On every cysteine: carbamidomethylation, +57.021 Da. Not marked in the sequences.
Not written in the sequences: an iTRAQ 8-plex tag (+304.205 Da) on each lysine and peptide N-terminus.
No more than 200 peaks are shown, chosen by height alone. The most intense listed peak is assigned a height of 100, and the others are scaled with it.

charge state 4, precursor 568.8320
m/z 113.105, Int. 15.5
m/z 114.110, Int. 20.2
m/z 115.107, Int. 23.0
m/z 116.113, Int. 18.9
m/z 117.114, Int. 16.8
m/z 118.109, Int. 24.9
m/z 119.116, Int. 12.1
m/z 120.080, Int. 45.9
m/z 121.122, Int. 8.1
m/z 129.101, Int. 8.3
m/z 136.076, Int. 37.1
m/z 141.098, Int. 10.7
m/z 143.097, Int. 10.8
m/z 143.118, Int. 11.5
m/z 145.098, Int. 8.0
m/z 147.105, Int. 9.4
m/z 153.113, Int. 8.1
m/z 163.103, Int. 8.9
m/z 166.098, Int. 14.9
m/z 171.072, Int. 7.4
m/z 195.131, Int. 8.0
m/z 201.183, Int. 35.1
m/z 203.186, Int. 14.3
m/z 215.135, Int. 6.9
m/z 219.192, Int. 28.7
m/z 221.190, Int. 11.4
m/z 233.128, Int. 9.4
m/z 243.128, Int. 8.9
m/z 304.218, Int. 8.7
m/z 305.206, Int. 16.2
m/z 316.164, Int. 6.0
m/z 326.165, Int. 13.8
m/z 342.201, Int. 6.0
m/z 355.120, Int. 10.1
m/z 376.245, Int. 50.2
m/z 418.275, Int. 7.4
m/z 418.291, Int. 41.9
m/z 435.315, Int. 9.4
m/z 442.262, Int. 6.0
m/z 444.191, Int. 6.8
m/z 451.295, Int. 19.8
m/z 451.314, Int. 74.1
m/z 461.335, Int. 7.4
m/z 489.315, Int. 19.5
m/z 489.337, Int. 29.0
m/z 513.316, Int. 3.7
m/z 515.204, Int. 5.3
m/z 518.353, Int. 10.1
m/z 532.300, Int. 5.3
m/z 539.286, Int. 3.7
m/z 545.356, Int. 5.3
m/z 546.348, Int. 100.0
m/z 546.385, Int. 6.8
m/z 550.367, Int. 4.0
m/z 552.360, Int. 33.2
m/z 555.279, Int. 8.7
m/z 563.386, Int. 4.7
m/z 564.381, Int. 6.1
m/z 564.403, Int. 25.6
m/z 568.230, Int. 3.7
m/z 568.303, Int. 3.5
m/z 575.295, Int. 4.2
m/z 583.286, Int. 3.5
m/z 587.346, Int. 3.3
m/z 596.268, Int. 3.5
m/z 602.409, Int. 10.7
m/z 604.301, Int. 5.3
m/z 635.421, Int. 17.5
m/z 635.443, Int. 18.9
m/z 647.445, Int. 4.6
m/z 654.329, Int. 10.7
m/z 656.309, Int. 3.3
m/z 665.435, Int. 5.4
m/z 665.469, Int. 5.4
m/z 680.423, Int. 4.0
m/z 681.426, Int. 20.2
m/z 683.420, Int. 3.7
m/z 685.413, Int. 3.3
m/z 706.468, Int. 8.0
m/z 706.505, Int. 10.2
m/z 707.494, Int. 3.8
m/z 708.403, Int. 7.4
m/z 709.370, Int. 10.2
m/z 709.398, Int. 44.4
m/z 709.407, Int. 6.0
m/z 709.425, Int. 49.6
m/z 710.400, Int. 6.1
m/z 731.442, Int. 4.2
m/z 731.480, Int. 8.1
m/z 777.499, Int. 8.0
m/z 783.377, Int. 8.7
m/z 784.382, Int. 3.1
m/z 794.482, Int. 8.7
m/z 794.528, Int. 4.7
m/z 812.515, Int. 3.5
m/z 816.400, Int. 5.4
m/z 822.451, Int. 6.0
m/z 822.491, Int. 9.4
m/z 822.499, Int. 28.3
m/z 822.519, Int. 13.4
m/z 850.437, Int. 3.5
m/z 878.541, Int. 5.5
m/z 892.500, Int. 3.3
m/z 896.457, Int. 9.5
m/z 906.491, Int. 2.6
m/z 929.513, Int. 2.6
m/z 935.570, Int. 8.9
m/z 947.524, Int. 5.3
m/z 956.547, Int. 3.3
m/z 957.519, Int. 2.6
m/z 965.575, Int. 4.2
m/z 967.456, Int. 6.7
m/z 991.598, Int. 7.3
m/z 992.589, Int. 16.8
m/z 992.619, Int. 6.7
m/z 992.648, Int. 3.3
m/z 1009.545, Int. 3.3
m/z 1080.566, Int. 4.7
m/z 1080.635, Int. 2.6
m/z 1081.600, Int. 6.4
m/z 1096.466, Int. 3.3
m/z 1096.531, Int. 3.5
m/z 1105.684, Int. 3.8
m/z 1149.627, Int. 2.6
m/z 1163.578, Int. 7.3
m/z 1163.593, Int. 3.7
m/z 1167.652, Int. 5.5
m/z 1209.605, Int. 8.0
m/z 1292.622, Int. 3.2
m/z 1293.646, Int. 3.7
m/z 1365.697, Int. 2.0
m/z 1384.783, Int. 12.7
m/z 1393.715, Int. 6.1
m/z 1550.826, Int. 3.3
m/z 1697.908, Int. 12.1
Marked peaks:
reporter 113.105
reporter 114.110
reporter 115.107
reporter 116.113
reporter 117.114
reporter 118.109
reporter 119.116
reporter 121.122
immonium Y 136.076
b1 418.291
y1 451.314
a2 518.353
y8-NH3^2 532.300
b2 546.348
y2-H2O 546.385
y2 564.403
y3 635.443
a3 681.426
y4 706.468
b3 709.425
y5 777.499
b4 822.499
y6 878.541
b5 935.570
y7 965.575
b6 992.619
b7 1105.684
y9-H2O 1149.627
y9 1167.652
Potential peptides:
  LQYLLGISDSTAAALK | 0.99
Formula: C89[13C]14H174N24[15N]2O30 | Theoretical neutral mass: 2271.3300 Da | Intensity explained: 39% | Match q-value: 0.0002 | Precursor neutral mass: 2271.299 Da | Residues whose order the peaks leave open: S8-D9

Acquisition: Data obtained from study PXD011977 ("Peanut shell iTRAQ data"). Sample origin: Arachis hypogaea. Conditions of this sample: run type: fraction series; material: shell; extract: high-pH reversed-phase peptide fraction; itraq channels: mixed treatment conditions. Protease for the digest: trypsin. MS/MS acquired on TripleTOF 5600.